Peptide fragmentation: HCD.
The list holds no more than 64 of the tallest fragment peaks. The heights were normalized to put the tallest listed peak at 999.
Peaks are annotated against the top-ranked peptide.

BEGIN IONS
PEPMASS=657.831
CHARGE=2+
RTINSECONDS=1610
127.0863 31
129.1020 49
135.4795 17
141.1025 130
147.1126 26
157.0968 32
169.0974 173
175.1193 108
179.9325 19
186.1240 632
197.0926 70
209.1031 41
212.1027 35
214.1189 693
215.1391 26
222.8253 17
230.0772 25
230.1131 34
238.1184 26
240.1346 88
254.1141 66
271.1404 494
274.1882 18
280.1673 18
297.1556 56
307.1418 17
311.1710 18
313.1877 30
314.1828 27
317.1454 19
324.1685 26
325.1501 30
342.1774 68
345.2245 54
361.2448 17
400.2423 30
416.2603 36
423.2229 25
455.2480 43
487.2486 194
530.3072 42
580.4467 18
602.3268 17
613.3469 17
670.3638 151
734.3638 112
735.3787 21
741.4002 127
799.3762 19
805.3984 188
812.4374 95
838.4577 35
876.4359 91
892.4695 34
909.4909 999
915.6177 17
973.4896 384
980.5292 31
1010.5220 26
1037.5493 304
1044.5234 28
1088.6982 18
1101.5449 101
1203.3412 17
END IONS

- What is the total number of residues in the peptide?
  Residues: 14.

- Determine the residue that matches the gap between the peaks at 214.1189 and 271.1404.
  gap=57.0215; residue=glycine (G); residue mass=57.0215

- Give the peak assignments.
  129.1020 (VG-CO internal), 141.1025 (AP-CO internal), 157.0968 (VG internal), 169.0974 (AP internal), 175.1193 (y1), 186.1240 (a2), 197.0926 (b2-NH3), 214.1189 (b2), 240.1346 (APA internal), 254.1141 (b3-NH3), 271.1404 (b3), 274.1882 (y2), 297.1556 (GAPA internal), 311.1710 (APAA internal), 314.1828 (a4), 324.1685 (b4-H2O), 325.1501 (b4-NH3), 342.1774 (b4), 345.2245 (y3), 416.2603 (y4), 455.2480 (y10-CH4SO++), 487.2486 (y10++), 530.3072 (y5), 613.3469 (y6-CH4SO), 670.3638 (y7-CH4SO), 734.3638 (y7), 741.4002 (y8-CH4SO), 805.3984 (y8), 812.4374 (y9-CH4SO), 876.4359 (y9), 909.4909 (y10-CH4SO), 973.4896 (y10), 980.5292 (y11-CH4SO), 1037.5493 (y12-CH4SO), 1044.5234 (y11), 1101.5449 (y12)

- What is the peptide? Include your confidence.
  NVGAPAAGM(+15.99)NAAVR [0.99]

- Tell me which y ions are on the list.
  y1, y2, y3, y4, y5, y7, y8, y9, y10, y11 and y12.

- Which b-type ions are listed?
  b2, b3 and b4.

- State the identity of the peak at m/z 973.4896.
  m/z 973.4896 is labelled y10, which refers to the last 10 residues (PAAGMNAAVR), charge 1+.

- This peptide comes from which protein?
  ATP-dependent 6-phosphofructokinase, liver type (PFKL, P17858), residues 406 to 419 (not unique: other genes encoding it, 2).